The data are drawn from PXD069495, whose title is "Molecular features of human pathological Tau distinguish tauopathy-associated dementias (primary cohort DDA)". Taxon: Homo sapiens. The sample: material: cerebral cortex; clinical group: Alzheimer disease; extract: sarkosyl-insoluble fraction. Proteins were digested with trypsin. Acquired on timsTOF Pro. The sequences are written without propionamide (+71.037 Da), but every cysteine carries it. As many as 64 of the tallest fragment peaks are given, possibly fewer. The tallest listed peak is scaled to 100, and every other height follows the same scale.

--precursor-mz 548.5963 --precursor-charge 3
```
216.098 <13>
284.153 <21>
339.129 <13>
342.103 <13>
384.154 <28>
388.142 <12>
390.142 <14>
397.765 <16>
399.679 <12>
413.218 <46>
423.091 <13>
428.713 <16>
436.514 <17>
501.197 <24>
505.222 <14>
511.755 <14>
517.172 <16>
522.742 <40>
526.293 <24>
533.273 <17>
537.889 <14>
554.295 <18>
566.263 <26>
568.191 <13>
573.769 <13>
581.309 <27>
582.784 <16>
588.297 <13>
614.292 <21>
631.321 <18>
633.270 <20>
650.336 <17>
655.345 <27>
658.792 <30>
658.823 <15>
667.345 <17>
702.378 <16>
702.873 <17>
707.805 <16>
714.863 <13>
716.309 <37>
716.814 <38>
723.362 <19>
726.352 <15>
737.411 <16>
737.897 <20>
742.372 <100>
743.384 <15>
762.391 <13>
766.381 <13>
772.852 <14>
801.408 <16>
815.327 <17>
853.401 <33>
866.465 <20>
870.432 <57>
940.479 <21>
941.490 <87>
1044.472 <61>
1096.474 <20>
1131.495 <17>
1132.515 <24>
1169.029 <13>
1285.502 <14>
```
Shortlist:
1. VLDANSCQSELHEK: confident
Modified residues: only the fixed ones
Elemental formula: C67H110N20O26S
Calculated monoisotopic mass: 1642.7621 Da
Matched intensity: 41%
Protein: Serine/threonine-protein kinase MARK2 (MARK2, Q7KZI7)
Location: 717-730
Order taken from the database: A4-N5, H12-K14
Assignments:
* 388.142 = internal-DANS
* 390.142 = internal-SCQ
* 413.218 = y3
* 522.742 = y8^2+
* 526.293 = y4
* 566.263 = y9^2+
* 655.345 = y5
* 658.792 = y11^2+
* 707.805 = y12-NH3^2+
* 716.309 = y12^2+
* 716.814 = y12^2+ M+1
* 742.372 = y6
* 772.852 = y13^2+
* 853.401 = y7-NH3
* 870.432 = y7
* 1044.472 = y8
* 1131.495 = y9